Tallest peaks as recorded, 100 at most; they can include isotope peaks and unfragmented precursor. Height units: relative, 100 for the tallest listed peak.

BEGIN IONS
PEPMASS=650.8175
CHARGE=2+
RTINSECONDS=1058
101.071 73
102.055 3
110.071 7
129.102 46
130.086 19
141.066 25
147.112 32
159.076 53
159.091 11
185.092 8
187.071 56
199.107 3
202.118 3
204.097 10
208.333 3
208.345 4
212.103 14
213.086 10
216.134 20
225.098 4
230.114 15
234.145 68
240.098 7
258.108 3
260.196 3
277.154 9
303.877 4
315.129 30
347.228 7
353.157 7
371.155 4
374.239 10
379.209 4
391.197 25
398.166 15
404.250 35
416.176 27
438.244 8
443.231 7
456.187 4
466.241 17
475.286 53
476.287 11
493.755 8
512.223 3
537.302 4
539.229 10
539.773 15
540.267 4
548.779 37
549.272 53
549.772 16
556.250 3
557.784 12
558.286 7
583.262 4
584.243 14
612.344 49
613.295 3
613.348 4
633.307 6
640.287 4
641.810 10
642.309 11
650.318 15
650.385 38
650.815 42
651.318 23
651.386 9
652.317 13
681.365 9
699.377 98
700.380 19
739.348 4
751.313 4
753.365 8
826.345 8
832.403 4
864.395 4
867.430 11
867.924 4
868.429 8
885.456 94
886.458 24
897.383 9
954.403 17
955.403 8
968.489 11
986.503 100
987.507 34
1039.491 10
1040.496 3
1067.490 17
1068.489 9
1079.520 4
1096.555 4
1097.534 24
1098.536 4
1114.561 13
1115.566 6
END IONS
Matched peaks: {"147.11": "y1+", "234.15": "y2+", "347.23": "y3+", "404.25": "y4+", "475.29": "y5+", "612.34": "y6+", "699.38": "y7+", "885.46": "y8+", "443.23": "y8++", "986.50": "y9+", "493.76": "y9++", "1114.56": "y10+", "557.78": "y10++", "187.07": "b2+", "315.13": "b3+", "416.18": "b4+", "826.35": "b7+", "897.38": "b8+", "954.40": "b9+", "1067.49": "b10+", "129.10": "y1-H2O+", "130.09": "y1-NH3+", "216.13": "y2-H2O+", "681.37": "y7-H2O+", "968.49": "y9-H2O+", "1096.56": "y10-H2O+", "1097.53": "y10-NH3+", "548.78": "y10-H2O++", "549.27": "y10-NH3++", "613.30": "y11-H2O++", "398.17": "b4-H2O+", "584.24": "b5-H2O+", "159.08": "a2+", "1039.49": "a10+", "641.81": "p-H2O++", "642.31": "p-NH3++", "650.82": "p++", "202.12": "internal QT-CO", "212.10": "internal QT-H2O", "225.10": "internal SH", "230.11": "internal QT", "240.10": "internal EQ-H2O", "258.11": "internal EQ", "353.16": "internal SHAG", "379.21": "internal HAGI", "512.22": "internal TWSH", "101.07": "imm. Q", "102.06": "imm. E", "110.07": "imm. H", "159.09": "imm. W", "476.29": "y5+ isotope", "549.77": "y10-NH3++ isotope", "558.29": "y10++ isotope", "613.35": "y6+ isotope", "651.32": "p++ isotope", "700.38": "y7+ isotope", "886.46": "y8+ isotope", "955.40": "b9+ isotope", "987.51": "y9+ isotope", "1040.50": "a10+ isotope", "1068.49": "b10+ isotope", "1098.54": "y10-NH3+ isotope", "1115.57": "y10+ isotope"}
Peptide candidates: {"GEQTWSHAGISK": 0.99}
Molecular formula: C56H85N17O19
Monoisotopic mass: 1299.6208 Da
Error: -0.2 ppm
Matched intensity: 82%
Backbone bonds with an ion: 10 of 11
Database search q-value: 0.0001
From protein: Titin (TTN, Q8WZ42)
Location: 28432-28443
Taxon: Homo sapiens
Observed mass: 1299.620 Da

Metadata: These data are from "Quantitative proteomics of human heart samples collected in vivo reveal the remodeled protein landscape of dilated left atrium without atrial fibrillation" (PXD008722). The sample originates from Homo sapiens. The sample was digested using trypsin. MS/MS on Q Exactive, fragmentation by HCD.